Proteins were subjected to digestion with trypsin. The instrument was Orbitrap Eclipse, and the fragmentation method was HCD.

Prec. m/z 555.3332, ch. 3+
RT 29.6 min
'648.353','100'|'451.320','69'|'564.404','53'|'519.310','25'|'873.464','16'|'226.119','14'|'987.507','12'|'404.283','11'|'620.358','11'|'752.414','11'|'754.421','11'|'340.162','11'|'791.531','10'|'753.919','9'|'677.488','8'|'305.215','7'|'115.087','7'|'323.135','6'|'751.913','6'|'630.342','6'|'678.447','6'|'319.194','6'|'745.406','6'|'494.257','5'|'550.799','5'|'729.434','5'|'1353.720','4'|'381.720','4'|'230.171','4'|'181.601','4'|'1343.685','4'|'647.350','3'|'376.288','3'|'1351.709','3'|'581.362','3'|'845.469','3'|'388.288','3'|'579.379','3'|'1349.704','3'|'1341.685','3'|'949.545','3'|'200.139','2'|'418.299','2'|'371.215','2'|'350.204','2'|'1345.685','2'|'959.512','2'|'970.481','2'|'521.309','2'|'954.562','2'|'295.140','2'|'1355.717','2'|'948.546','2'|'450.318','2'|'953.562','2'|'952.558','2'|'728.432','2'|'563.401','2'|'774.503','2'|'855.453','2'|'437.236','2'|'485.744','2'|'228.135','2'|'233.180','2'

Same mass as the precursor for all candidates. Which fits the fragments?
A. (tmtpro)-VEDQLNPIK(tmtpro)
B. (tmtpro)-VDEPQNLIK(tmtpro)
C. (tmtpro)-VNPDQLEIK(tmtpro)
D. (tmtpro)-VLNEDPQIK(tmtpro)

Result: B, (tmtpro)-VDEPQNLIK(tmtpro). The b and y ion matches total 4 for A, 10 for B, 3 for C and 3 for D.

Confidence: secure, 99%
Annotated peaks:
- 648.353: b3
- 451.320: y1
- 564.404: y2
- 519.310: b2
- 873.464: b5
- 226.119: int(PQ)
- 987.507: b6
- 404.283: b1
- 620.358: a3
- 340.162: int(PQN)
- 791.531: y4
- 677.488: y3
- 305.215: tag ion
- 630.342: b3-H2O
- 745.406: b4
- 376.288: a1
- 845.469: a5
- 200.139: int(NL-CO)
- 959.512: a6
- 970.481: b6-NH3
- 774.503: y4-NH3
- 855.453: b5-H2O
- 228.135: int(NL)